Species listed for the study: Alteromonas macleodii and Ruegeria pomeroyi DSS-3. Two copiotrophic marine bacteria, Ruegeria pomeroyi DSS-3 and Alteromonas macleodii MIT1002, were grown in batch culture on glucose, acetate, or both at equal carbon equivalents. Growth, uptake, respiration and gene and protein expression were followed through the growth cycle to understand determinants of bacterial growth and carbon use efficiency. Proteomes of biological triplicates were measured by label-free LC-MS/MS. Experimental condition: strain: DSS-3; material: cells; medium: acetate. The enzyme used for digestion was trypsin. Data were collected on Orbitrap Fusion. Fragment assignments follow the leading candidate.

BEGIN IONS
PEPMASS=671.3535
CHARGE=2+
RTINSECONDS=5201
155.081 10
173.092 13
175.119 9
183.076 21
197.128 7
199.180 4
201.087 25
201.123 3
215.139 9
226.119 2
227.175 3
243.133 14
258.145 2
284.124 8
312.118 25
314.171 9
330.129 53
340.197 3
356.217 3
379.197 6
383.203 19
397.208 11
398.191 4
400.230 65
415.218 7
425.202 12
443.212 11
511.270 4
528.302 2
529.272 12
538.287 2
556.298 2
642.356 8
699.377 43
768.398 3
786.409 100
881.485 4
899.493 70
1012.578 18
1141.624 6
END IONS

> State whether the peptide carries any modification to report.
No, there is none to report.

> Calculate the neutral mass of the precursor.
1340.692 Da, i.e. (m/z − 1.00728) × 2.

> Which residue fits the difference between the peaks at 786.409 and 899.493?
Measured gap 113.084 versus residue mass 113.084: a match to leucine or isoleucine (L/I).

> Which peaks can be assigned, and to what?
155.08 -> internal PG, 173.09 -> a2, 175.12 -> y1, 183.08 -> b2-H2O, 199.18 -> internal IL-CO, 201.09 -> b2, 201.12 -> internal LS, 215.14 -> internal EI-CO, 226.12 -> internal PGA, 227.18 -> internal IL, 243.13 -> internal EI, 258.15 -> internal LSG, 284.12 -> internal EPG, 312.12 -> b3-H2O, 314.17 -> internal AEI, 330.13 -> b3, 356.22 -> internal EIL, 383.20 -> y4-NH3, 397.21 -> internal GLEP, 400.23 -> y4, 415.22 -> a4, 425.20 -> b4-H2O, 443.21 -> b4, 528.30 -> a5, 529.27 -> y5, 538.29 -> b5-H2O, 556.30 -> b5, 642.36 -> y6, 699.38 -> y7, 768.40 -> y8-H2O, 786.41 -> y8, 881.49 -> y9-H2O, 899.49 -> y9, 1012.58 -> y10, 1141.62 -> y11

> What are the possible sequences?
EAEILSGLEPGAR
Estimated confidence: firm, 99%

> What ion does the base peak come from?
m/z: 786.409 | Ion: y8 | Description: the last 8 residues (SGLEPGAR), charge 1+

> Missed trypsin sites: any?
None present.